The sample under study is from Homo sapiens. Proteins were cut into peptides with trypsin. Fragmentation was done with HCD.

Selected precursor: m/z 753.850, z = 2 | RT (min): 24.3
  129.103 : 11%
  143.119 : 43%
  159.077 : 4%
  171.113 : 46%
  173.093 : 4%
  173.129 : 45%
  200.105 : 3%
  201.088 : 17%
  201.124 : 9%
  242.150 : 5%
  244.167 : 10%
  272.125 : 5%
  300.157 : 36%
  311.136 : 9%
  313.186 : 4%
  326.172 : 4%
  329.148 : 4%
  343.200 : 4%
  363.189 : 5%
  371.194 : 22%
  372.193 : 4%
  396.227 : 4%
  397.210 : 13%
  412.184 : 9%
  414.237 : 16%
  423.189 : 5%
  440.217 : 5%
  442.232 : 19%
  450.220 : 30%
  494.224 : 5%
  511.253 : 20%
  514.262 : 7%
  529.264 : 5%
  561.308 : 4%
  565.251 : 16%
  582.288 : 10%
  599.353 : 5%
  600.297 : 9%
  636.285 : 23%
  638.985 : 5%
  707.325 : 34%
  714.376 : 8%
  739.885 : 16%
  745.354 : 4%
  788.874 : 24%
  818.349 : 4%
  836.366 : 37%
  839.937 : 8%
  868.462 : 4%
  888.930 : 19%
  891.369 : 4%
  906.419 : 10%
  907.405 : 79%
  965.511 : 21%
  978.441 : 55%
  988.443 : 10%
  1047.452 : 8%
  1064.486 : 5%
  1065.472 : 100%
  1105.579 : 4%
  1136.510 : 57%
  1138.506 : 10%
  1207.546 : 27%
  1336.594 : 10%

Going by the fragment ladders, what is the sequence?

The uncharged mass of the precursor at m/z 753.850 (2+) is 1505.685 Da.

The y ladder begins at 19.018 (water plus a proton) and is read from the C-terminus:
y ion 363.189: +344.171 = a gap, not read here
y ion 450.220: +87.031 = S
y ion 565.251: +115.031 = D
y ion 636.285: +71.034 = A
y ion 707.325: +71.040 = A
y ion 836.366: +129.041 = E
y ion 907.405: +71.039 = A
y ion 978.441: +71.036 = A
y ion 1065.472: +87.031 = S
y ion 1136.510: +71.038 = A
y ion 1207.546: +71.036 = A
y ion 1336.594: +129.048 = E
From the final y ion to the whole peptide (MH+): 170.10 = maybe A + V, or G + L/I; order not shown

b ions, from the N-terminus, starting at a proton (1.007):
b2 171.113: +170.106 = maybe A + V, or G + L/I; order not shown
b3 300.157: +129.044 = E
b4 371.194: +71.037 = A
b5 442.232: +71.038 = A
b6 529.264: +87.032 = S
b7 600.297: +71.033 = A

The steps fix [gap 170.106]EAASAAEAADS[gap 344.171], where a mass stands for residues that they leave open.

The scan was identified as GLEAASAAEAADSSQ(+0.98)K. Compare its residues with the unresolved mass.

- GL: calculated 170.106, observed 170.106
- SQ(+0.98)K: calculated 344.170, observed 344.171
The whole peptide comes to 1505.685 Da, against 1505.685 measured.

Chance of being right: 99%
Ions assigned:
363.189	y3
450.220	y4
565.251	y5
636.285	y6
707.325	y7
836.366	y8
907.405	y9
978.441	y10
1065.472	y11
1136.510	y12
1207.546	y13
1336.594	y14
171.113	b2
300.157	b3
371.194	b4
442.232	b5
529.264	b6
600.297	b7
129.103	y1-H2O
818.349	y8-H2O
511.253	b6-H2O
582.288	b7-H2O
143.119	a2
343.200	a4
414.237	a5
159.077	int. AS
173.093	int. EA-CO
201.088	int. EA
272.125	int. EAA